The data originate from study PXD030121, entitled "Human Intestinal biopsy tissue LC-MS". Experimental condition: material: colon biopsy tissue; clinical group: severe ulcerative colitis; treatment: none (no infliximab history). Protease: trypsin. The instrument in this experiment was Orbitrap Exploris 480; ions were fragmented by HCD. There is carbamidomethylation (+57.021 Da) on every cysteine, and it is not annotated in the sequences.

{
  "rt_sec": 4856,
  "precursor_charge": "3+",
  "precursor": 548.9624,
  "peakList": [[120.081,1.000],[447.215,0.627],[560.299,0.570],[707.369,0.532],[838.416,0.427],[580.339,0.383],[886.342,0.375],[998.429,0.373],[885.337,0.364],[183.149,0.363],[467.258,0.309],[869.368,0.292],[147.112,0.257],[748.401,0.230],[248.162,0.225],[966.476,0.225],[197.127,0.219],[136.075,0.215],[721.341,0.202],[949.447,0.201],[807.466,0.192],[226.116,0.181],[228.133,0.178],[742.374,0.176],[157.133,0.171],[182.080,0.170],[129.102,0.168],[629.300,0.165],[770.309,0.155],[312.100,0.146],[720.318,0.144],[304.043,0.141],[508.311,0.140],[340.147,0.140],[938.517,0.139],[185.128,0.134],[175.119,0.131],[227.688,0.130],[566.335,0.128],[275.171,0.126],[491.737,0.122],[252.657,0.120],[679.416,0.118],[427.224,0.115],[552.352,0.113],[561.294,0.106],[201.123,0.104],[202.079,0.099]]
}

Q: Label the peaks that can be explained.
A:
- 120.08: immonium F
- 129.10: y(1)-H2O
- 147.11: y(1)
- 157.13: a(2)
- 185.13: b(2)
- 201.12: y(2)-NH3
- 226.12: int. PQ
- 228.13: int. VQ
- 275.17: y(3)
- 447.22: y(5)
- 467.26: b(5)
- 552.35: a(6)
- 560.30: y(6)
- 580.34: b(6)
- 679.42: b(7)
- 707.37: y(7)
- 807.47: b(8)
- 838.42: y(8)
- 938.52: b(9)
- 949.45: y(9)-NH3
- 966.48: y(9)

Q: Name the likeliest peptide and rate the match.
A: LAGPQLVQMFIGDGAK
Posterior probability: 0.99

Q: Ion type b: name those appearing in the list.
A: b2, b5, b6, b7, b8 and b9.

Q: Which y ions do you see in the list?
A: y1, y3, y5, y6, y7, y8 and y9.

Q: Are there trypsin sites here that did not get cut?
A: No missed cleavages.

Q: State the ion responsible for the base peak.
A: mz=120.081; ion=immonium F; description=the immonium ion of phenylalanine